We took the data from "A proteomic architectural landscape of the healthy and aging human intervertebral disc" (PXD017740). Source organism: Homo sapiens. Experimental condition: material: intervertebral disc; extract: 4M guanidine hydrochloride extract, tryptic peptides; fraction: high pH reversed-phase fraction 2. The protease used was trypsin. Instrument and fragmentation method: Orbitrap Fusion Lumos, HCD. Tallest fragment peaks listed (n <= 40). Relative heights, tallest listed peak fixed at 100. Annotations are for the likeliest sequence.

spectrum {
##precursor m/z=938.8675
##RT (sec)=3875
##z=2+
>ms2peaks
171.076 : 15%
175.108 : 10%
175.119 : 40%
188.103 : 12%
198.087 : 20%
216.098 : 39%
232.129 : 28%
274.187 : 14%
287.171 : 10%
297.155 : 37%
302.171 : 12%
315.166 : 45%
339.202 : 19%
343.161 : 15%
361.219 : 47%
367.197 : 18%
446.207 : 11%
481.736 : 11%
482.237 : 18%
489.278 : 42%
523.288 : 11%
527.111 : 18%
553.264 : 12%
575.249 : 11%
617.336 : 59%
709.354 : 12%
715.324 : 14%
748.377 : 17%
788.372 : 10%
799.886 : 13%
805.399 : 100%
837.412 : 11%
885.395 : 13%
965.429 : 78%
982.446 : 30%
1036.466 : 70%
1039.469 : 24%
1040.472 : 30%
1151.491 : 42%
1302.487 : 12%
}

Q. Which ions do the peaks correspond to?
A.
175.12,y1
274.19,y2
361.22,y3
489.28,y4
617.34,y5
748.38,y6
805.40,y7
965.43,y8
1036.47,y9
1151.49,y10
1302.49,y11
216.10,b2
315.17,b3
446.21,b4
575.25,b5
788.37,y7-NH3
198.09,b2-H2O
297.16,b3-H2O
188.10,a2
287.17,a3
527.11,int(MEC(+47.98)D)

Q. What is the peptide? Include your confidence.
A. NTVMEC(+47.98)DAC(+57.02)GMQQSVR (confidence 90%)

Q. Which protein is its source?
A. Cartilage oligomeric matrix protein (COMP, P49747), residues 64 to 79.

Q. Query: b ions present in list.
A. b2, b3, b4 and b5.

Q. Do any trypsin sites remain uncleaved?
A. No missed sites.

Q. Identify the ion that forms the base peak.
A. m/z 805.399, ion y7, the last 7 residues (GMQQSVR), charge 1+.